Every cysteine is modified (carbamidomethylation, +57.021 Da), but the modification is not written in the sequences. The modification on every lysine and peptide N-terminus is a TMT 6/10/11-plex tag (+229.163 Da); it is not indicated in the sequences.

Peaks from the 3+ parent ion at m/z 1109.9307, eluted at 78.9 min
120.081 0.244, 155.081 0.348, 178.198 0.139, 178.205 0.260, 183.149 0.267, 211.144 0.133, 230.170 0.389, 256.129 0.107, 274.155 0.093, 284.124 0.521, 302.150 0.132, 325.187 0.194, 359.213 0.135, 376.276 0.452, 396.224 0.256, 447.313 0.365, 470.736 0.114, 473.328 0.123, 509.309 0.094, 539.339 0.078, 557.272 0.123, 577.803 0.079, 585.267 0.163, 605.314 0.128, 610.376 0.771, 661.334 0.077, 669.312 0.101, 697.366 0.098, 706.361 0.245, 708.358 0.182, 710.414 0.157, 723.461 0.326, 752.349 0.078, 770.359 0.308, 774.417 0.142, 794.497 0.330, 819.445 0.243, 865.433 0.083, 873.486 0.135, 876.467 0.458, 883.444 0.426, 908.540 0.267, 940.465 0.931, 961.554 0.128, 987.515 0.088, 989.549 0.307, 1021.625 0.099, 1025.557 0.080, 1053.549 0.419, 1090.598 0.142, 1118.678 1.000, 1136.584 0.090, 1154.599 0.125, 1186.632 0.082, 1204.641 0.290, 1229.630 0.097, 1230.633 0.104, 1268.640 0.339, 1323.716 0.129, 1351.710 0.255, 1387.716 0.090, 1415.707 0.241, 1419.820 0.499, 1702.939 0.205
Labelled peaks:
Imm-F 120.081
internal PG 155.081
internal PI-28 183.149
internal PI 211.144
cleaved tag 230.170
internal PGE 284.124
internal PGF 302.150
internal PLN 325.187
b1 359.213
y1 376.276
internal PLNA 396.224
y2 447.313
internal PLNAI 509.309
internal PGEPGF 585.267
b3-64 605.314
y3 610.376
b3 669.312
b4-64 706.361
y11^2 710.414
y4 723.461
b4-18 752.349
b4 770.359
y5 794.497
b5-64 819.445
b5-18 865.433
b6-64 876.467
b5 883.444
y6 908.540
b6 940.465
b7-64 989.549
y7 1021.625
a7 1025.557
b7 1053.549
b8-64 1090.598
y8 1118.678
b8-18 1136.584
b8 1154.599
b9-64 1204.641
b9 1268.640
b10-64 1351.710
a10 1387.716
b10 1415.707
y11 1419.820
y14 1702.939
Leading candidate: EM(+15.99)YTLGITNFPIPGEPGFPLNAIYAK
Conf.: very high, 99%
Molecular formula: C151[13C]8H241N31[15N]2O42S | Calculated mass: 3326.7667 Da | Bonds covered: 19 of 25 | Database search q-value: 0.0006 | Protein: Actin-related protein 2/3 complex subunit 3 (Arpc3, Q9JM76) | Position in protein: 94-119 | Neutral mass: 3326.770 Da | Order not shown by the fragments: M2-Y3, P11-I12, P13-E15, P16-F18

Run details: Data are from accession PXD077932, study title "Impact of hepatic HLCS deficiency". In terms of species, the sample is from Mus musculus. The sample: run type: fraction series; material: liver; genotype: Hlcs floxed; time: 24 h fasted; tmt mix: eGFP-injected control and iCre-injected Hlcs liver knockout; fraction: 11. Protein digestion was performed with trypsin. The measurements used Orbitrap Fusion Lumos as the mass spectrometer and HCD for fragmentation.